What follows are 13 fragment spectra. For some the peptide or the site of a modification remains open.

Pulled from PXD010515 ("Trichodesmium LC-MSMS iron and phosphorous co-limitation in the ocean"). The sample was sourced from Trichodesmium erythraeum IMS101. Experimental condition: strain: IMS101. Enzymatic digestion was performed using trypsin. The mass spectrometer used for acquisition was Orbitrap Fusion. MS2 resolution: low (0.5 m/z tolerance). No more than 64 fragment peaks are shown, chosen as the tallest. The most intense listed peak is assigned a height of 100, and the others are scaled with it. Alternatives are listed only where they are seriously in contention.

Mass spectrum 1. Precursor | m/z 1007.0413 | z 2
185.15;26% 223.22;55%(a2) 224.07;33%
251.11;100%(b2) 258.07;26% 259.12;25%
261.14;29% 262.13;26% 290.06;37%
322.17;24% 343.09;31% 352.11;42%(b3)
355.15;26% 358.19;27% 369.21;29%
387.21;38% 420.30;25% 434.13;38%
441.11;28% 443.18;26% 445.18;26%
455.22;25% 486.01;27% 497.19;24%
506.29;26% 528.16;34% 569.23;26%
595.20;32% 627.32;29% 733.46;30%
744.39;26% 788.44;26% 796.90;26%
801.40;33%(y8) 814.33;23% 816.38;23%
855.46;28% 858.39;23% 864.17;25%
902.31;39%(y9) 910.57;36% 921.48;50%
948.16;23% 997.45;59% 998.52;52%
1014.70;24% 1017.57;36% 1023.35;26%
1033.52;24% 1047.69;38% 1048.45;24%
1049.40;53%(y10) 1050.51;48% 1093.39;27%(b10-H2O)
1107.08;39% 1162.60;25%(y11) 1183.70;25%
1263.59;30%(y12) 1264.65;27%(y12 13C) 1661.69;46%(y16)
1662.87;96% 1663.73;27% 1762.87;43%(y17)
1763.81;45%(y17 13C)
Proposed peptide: HLTPSTITLFTAGALEQGR
Certainty: 90%

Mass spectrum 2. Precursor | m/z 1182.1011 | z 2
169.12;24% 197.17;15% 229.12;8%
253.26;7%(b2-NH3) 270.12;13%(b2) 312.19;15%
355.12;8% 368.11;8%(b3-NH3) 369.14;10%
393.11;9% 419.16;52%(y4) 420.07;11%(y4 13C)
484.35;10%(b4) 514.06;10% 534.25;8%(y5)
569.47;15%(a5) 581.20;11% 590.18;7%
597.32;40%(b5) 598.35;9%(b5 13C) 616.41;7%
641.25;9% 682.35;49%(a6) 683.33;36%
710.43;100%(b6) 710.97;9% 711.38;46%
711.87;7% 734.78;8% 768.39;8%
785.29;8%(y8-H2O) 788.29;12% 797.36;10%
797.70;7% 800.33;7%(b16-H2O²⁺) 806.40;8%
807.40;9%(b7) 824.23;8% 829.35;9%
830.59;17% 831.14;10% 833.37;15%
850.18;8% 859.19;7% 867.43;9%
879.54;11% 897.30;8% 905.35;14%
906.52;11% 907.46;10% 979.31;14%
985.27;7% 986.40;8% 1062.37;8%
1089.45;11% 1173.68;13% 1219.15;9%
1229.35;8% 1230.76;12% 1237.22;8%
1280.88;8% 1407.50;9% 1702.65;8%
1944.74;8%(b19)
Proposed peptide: LRDVLIPTSGSSC[+57.0215]SSGIVDPVGF
Certainty: 90%

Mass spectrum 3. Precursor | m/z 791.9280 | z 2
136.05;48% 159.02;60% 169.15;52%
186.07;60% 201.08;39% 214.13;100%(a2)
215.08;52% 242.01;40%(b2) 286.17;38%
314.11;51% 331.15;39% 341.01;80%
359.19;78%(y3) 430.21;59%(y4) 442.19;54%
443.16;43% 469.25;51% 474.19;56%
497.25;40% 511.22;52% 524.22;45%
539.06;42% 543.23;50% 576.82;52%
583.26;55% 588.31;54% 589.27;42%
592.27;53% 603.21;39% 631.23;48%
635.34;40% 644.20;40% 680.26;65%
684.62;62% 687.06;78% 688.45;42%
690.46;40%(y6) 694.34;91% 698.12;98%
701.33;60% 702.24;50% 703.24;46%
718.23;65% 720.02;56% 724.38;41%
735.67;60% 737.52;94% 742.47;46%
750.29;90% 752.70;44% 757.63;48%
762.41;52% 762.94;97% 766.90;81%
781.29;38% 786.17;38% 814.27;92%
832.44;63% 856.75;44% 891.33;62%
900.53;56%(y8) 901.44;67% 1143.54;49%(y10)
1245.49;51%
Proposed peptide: QIPTDQPIIFAPDK
Certainty: 99%

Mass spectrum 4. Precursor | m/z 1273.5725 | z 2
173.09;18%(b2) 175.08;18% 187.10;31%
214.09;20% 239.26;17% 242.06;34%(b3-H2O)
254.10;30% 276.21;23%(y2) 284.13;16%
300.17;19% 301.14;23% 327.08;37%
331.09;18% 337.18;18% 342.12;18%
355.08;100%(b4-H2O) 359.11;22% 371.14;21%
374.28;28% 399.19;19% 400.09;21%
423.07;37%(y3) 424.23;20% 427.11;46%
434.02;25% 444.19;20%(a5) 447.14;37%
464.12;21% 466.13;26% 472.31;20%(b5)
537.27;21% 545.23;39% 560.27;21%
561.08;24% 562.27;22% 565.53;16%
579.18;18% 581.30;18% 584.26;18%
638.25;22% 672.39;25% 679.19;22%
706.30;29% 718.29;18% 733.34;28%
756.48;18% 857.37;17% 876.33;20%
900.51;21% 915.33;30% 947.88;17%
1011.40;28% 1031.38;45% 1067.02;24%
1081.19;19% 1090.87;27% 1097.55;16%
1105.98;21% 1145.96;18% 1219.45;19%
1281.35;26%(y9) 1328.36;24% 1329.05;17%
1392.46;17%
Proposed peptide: TASIVVDLDSYTWNDQEWM[+15.9949]EK
Certainty: 90%

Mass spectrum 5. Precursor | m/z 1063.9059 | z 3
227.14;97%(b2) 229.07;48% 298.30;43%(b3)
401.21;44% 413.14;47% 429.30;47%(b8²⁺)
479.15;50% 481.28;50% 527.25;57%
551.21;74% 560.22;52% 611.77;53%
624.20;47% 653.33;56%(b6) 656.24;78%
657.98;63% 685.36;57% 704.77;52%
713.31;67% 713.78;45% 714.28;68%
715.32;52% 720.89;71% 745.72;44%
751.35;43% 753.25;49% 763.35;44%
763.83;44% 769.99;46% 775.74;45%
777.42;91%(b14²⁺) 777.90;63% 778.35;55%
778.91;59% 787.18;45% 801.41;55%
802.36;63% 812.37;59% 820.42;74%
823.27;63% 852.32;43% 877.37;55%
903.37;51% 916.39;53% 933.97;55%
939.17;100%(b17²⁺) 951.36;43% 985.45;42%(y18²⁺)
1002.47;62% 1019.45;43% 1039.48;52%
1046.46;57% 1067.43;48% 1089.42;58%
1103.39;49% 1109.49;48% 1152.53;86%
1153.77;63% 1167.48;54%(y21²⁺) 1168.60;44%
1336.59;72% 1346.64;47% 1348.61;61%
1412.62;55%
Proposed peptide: ILAFAHGFNIHFGQIIPPENVDVVM[+15.9949]VAPK
Certainty: 70%

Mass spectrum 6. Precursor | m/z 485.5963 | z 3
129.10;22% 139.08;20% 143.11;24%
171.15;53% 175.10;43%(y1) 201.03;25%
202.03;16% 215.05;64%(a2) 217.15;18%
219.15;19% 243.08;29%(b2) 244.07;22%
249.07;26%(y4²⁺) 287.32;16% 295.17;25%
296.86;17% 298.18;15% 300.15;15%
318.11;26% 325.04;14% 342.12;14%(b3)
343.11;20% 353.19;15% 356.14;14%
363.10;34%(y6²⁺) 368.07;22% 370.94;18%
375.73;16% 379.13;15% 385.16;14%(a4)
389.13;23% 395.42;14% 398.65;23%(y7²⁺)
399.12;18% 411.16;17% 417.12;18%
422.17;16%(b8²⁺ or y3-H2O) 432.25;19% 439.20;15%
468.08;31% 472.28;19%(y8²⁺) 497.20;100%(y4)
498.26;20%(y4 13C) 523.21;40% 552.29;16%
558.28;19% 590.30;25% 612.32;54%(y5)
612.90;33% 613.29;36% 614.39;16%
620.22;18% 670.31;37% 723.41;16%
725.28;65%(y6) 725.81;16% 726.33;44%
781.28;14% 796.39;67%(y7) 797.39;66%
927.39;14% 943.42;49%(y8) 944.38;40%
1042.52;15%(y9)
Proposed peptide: LEVAVFALDGQHR
Certainty: 99%

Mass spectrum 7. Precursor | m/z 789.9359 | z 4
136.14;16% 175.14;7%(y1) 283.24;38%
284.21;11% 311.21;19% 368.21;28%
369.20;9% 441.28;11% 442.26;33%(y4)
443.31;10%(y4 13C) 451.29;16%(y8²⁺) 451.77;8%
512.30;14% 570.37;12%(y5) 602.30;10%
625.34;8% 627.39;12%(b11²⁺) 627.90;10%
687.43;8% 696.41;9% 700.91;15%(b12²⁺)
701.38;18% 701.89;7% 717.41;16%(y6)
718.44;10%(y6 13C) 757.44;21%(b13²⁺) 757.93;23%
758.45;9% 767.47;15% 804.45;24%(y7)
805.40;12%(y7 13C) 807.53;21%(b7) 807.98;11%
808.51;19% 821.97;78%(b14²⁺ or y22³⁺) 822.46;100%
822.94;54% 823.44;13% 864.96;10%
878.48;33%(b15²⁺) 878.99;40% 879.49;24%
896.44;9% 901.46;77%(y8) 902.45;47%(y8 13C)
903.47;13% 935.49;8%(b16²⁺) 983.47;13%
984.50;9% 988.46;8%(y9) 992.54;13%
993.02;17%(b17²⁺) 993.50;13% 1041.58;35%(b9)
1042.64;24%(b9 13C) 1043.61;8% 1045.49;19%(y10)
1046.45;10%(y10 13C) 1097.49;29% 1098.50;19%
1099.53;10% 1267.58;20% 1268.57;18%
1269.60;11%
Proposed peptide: LLLRPTIPHPDFLEILDQGSPSFQPAVR
Certainty: 99%

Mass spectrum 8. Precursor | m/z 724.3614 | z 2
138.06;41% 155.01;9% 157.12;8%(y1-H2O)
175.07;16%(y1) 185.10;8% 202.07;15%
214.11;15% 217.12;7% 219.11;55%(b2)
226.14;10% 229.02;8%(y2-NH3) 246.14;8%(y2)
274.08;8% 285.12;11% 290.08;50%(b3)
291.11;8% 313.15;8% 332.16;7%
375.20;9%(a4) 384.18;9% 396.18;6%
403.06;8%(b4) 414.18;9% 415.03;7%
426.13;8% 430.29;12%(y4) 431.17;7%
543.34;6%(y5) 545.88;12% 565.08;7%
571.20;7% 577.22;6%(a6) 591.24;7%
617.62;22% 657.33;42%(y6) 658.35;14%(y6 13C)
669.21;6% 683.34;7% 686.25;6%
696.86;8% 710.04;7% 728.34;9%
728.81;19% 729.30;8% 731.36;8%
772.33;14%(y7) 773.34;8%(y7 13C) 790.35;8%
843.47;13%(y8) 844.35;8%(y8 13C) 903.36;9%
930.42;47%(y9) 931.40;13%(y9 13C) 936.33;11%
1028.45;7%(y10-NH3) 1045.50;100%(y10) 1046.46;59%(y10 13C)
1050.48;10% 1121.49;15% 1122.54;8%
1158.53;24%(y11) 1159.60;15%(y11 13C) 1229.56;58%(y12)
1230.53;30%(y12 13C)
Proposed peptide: AM[+15.9949]AIDSADNIALAR
Certainty: 99%

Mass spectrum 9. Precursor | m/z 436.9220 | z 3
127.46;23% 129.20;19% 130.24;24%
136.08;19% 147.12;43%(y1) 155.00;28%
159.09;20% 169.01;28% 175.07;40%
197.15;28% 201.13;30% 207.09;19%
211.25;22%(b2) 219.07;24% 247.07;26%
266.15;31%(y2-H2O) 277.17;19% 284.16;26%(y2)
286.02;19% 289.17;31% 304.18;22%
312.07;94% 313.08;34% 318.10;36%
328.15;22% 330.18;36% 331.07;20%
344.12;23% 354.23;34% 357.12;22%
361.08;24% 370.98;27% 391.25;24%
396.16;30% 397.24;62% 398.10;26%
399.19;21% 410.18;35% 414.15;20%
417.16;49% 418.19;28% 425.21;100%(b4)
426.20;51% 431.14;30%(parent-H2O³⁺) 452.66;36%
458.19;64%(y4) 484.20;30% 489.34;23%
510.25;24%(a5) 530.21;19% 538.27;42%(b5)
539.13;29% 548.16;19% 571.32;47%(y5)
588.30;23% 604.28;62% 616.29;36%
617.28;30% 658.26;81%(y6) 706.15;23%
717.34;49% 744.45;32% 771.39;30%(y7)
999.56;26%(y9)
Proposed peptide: LPVDLLSLSSHK
Certainty: 99%

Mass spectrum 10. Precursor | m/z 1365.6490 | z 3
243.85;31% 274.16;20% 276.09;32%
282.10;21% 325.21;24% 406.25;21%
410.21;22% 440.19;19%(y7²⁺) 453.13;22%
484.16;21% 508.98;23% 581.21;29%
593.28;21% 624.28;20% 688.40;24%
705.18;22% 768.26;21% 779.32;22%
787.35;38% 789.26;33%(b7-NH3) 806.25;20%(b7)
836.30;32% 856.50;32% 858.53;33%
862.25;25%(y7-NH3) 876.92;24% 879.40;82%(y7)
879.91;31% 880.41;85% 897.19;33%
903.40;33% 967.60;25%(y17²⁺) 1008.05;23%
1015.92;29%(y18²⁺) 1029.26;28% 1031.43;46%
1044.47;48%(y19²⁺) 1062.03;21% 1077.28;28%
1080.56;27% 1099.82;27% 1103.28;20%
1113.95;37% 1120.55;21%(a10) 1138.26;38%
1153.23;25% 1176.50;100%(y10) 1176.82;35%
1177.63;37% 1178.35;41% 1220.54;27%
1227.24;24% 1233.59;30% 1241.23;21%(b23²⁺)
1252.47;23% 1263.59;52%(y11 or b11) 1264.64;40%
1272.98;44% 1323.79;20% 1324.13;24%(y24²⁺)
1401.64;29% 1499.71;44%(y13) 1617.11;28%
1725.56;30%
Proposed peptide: SNNETLM[+15.9949]QLTDADYPAQVGPGVYDVHSPSIPTTEYLR
Certainty: 90%

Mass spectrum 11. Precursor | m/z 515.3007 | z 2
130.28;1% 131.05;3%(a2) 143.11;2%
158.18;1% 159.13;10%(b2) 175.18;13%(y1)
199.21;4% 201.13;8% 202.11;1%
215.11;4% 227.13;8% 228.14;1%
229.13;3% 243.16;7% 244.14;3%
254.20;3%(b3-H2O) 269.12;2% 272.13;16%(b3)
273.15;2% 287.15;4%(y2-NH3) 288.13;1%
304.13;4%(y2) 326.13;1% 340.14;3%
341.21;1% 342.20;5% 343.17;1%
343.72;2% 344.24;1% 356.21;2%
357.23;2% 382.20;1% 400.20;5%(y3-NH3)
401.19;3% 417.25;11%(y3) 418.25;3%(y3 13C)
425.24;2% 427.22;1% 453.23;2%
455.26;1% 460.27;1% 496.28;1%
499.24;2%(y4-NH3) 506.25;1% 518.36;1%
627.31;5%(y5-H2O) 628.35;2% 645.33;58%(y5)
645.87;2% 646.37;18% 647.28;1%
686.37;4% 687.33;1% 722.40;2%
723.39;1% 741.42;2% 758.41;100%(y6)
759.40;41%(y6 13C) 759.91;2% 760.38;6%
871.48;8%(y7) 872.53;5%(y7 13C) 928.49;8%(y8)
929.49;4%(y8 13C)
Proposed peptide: TGILEVLER
Certainty: 99%

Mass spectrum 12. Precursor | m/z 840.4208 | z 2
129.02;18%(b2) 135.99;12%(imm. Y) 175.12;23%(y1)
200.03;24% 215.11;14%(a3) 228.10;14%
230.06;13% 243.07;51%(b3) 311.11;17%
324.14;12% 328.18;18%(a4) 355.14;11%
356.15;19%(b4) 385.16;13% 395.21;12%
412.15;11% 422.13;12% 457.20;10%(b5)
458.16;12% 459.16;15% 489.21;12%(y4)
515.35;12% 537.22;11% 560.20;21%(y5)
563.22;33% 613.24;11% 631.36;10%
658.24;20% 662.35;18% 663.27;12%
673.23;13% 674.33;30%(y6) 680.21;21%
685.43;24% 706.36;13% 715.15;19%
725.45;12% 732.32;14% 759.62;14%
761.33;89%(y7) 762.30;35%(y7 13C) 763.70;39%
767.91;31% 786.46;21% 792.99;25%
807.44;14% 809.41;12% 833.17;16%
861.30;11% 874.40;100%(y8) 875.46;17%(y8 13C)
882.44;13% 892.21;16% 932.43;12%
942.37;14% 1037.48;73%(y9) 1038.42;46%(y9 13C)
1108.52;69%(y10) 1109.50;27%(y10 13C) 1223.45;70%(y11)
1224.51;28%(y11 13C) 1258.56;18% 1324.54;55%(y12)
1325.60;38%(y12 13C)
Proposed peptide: GANLTDAYLSNANLSR
Certainty: 99%

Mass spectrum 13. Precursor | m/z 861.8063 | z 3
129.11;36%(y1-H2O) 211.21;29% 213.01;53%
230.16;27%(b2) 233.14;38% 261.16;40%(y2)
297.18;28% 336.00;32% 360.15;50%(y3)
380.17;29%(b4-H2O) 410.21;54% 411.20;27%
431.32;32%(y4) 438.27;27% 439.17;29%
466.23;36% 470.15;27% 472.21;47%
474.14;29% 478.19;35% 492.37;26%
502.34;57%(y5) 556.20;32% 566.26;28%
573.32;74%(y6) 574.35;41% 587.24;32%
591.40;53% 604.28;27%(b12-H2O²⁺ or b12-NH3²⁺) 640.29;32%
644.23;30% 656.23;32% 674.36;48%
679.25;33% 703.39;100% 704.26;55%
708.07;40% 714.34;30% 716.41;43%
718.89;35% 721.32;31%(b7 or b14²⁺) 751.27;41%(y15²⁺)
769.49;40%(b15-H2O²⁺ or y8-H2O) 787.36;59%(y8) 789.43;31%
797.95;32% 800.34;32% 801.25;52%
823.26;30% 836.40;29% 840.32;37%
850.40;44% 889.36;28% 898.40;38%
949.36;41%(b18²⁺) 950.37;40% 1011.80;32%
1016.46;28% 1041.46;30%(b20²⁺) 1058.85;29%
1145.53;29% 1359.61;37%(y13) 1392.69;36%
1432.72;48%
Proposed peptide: QTPAPIIFLTAADTDIQTLAAAVNK
Certainty: 90%